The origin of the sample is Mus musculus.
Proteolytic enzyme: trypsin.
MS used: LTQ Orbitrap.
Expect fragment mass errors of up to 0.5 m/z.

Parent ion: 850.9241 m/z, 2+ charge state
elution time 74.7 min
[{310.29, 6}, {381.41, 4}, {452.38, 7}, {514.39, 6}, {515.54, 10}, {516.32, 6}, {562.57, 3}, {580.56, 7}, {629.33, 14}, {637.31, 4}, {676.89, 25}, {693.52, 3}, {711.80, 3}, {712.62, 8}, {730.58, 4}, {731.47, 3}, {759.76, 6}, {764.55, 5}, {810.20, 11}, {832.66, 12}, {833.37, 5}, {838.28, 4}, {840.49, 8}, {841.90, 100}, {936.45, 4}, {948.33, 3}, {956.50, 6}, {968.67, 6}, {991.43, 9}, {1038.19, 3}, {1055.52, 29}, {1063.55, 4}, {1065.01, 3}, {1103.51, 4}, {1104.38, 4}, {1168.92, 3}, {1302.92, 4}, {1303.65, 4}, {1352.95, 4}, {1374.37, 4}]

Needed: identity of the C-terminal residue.
Arginine, i.e. R.

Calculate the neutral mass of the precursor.
Subtract 1.00728 from the m/z and multiply the result by 2: 1699.834 Da.

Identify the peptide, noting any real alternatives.
QM(ox)EQISQFLQAAER(+6)
Conf.: very high, 99%

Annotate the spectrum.
310.29 y2; 381.41 y3; 452.38 y4; 515.54 b4-H2O; 580.56 y5; 629.33 b5-NH3; 693.52 y6; 840.49 y7; 841.90 precursor-H2O(2+); 968.67 y8; 991.43 b8-NH3; 1055.52 y9; 1103.51 b9-H2O; 1168.92 y10; 1303.65 b11-NH3